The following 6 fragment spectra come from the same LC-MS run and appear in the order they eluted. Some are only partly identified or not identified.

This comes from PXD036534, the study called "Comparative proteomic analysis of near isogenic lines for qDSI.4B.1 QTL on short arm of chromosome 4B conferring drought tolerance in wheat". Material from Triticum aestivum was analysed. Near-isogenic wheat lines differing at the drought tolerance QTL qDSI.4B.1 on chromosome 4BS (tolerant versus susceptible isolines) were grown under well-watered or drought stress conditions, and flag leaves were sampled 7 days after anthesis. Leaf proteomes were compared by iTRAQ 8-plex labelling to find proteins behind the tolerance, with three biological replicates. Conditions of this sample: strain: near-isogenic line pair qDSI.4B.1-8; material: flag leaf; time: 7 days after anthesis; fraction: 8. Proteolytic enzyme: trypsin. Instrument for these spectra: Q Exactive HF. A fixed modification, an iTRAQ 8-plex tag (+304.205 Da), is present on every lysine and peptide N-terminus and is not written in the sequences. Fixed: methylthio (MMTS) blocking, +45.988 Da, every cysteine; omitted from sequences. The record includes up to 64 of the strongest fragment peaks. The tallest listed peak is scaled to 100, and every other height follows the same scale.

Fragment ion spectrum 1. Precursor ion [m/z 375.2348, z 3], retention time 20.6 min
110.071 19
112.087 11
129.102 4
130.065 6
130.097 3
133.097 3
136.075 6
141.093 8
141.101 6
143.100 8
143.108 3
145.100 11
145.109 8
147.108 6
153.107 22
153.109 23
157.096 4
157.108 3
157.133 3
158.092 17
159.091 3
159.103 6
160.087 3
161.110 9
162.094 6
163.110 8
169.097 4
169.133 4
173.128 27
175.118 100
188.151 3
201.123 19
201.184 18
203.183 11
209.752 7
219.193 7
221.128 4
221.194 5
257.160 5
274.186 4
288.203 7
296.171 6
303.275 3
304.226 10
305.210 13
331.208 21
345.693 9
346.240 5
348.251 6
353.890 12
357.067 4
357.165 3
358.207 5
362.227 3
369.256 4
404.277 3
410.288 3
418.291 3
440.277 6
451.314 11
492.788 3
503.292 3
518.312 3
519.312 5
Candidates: no peptide assigned

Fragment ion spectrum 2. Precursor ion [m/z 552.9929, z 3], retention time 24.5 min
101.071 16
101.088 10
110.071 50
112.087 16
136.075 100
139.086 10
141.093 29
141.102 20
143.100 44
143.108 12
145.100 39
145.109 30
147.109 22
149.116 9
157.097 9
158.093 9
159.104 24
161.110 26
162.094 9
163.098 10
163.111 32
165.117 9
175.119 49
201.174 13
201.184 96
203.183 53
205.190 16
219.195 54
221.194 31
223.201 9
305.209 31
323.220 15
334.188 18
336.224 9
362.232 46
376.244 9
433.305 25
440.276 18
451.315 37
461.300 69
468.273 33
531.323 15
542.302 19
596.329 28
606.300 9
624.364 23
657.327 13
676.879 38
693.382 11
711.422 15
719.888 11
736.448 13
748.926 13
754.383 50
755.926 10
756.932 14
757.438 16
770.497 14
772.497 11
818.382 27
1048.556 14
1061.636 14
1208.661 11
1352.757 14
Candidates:
1. YQPPRPYK (confidence 60%)
2. something unlisted (confidence 40%)
Peaks accounted for:
  101.071 imm(Q)
  112.087 imm(R-NH3)
  136.075 imm(Y)
  305.209 intact tag
  433.305 y1-H2O+
  440.276 a1+
  451.315 y1+
  468.273 b1+
  531.323 y6++
  596.329 b2+
  693.382 b3+
  711.422 y3+
  1061.636 y6+

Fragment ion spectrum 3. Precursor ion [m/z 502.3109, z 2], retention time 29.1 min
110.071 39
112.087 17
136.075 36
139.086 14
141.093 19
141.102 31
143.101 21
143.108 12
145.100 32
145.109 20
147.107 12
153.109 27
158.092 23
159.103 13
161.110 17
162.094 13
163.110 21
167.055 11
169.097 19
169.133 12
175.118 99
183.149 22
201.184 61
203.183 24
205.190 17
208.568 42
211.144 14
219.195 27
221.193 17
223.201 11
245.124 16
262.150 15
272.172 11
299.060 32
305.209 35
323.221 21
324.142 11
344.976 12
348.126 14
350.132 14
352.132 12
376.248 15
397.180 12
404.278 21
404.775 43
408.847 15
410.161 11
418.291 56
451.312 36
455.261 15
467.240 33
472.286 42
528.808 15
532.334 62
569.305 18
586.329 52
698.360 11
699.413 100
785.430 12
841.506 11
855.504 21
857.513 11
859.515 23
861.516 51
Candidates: unknown

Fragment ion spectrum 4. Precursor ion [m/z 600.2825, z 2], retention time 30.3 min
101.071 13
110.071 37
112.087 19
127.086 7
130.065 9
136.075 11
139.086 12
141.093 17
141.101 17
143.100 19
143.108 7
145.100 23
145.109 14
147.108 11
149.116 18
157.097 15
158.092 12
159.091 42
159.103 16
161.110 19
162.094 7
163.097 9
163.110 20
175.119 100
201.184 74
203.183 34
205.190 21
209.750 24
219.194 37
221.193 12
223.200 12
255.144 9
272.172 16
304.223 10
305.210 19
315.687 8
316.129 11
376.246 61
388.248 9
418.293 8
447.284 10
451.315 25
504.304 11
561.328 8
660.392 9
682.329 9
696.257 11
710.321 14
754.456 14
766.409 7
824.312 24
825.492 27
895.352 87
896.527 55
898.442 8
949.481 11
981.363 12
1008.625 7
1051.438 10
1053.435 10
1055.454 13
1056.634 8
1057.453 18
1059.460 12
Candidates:
1. AQGCWER (confidence 60%)
2. something unlisted (confidence 40%)
Peaks accounted for:
  101.071 imm(Q)
  112.087 imm(R-NH3)
  158.092 y1-NH3+
  159.091 imm(W)
  175.119 y1+
  305.210 intact tag
  376.246 b1+
  504.304 b2+
  561.328 b3+
  682.329 a4+
  696.257 y5+
  710.321 b4+
  824.312 y6+

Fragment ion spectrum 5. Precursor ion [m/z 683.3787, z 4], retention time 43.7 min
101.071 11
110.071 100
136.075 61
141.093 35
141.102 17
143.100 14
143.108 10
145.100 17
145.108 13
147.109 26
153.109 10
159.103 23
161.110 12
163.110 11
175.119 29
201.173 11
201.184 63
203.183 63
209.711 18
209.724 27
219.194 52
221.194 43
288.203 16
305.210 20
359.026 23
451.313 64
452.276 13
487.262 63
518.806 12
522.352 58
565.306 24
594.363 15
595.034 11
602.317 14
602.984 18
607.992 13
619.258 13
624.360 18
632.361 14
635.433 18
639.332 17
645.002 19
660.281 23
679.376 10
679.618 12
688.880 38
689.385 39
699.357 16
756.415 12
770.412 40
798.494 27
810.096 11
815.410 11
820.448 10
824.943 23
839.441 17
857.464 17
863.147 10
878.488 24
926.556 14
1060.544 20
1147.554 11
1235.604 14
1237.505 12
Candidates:
1. FYKAEEYHQQYLAK (confidence 98%)
Bonds covered: 9 of 13
Peaks accounted for:
  101.071 imm(Q)
  110.071 imm(H)
  136.075 imm(Y)
  305.210 intact tag
  451.313 y1+
  452.276 b1+
  522.352 y2+
  602.317 b9+++
  624.360 b5++
  635.433 y3+
  645.002 b10+++
  688.880 b6++
  689.385 b6++ M+1
  699.357 b11+++
  770.412 b7++
  798.494 y4+
  926.556 y5+

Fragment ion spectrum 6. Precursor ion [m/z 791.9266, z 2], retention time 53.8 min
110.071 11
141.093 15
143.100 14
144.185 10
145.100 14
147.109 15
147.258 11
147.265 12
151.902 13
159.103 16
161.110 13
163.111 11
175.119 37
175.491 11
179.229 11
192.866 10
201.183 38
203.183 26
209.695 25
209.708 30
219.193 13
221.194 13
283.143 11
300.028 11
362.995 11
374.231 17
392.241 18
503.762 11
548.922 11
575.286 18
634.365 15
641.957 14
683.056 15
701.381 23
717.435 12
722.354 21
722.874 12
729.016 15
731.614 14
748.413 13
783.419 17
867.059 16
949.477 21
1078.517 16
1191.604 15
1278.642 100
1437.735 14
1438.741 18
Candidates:
1. SLENLFGSGGAAR (confidence 95%)
Bonds covered: 7 of 12
Peaks accounted for:
  175.119 y1+
  392.241 b1+
  575.286 y7+
  634.365 b3+
  722.354 y8+
  748.413 b4+
  783.419 precursor-NH3++
  949.477 y10+
  1078.517 y11+
  1191.604 y12+